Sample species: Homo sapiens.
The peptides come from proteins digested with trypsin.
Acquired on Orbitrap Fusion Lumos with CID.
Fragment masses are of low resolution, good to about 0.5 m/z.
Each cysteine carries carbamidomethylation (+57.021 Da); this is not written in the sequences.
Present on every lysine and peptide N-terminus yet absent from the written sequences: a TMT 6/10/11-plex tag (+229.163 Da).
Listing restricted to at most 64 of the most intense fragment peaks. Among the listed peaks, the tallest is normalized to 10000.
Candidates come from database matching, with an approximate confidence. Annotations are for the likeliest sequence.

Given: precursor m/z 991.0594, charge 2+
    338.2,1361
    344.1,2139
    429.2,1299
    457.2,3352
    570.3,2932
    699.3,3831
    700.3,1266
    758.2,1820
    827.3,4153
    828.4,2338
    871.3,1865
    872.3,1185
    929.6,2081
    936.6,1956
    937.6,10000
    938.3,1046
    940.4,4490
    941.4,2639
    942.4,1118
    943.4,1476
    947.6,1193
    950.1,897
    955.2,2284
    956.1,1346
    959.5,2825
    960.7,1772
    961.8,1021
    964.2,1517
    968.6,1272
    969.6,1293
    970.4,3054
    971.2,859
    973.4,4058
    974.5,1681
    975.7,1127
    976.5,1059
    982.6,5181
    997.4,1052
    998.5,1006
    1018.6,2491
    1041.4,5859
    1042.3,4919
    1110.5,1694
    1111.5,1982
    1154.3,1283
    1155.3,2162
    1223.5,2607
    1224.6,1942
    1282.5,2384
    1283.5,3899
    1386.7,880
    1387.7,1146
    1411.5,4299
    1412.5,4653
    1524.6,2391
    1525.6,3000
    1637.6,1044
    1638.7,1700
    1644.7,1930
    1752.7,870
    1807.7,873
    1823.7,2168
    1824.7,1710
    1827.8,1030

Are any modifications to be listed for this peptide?
No, none.

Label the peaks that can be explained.
1041.4 is y(8), 1042.3 is y(8) 13C, 1412.5 is y(11) 13C, 940.4 is b(6), 1411.5 is y(11), 827.3 is b(5), 699.3 is b(4), 457.2 is b(2), 570.3 is b(3), 941.4 is b(6) 13C, 1223.5 is b(9), 1524.6 is y(12), 1282.5 is y(10), 828.4 is b(5) 13C, 344.1 is b(1), 1224.6 is b(9) 13C, 871.3 is y(6), 758.2 is y(5), 1110.5 is b(8), 338.2 is y(2), 429.2 is a(2), 700.3 is b(4) 13C, 872.3 is y(6) 13C, 997.4 is b(7), 1637.6 is y(13), 1386.7 is b(10)

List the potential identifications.
NLIEQIGLLYQEYR
P(correct): 0.99
Other candidates: none close

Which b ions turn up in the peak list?
b1, b2, b3, b4, b5, b6, b7, b8, b9 and b10.

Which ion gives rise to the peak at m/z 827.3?
Assignment for m/z 827.3: b(5), i.e. the first 5 residues (NLIEQ), charge 1+.

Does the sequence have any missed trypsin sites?
None present.

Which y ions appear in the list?
y2, y5, y6, y8, y10, y11, y12 and y13.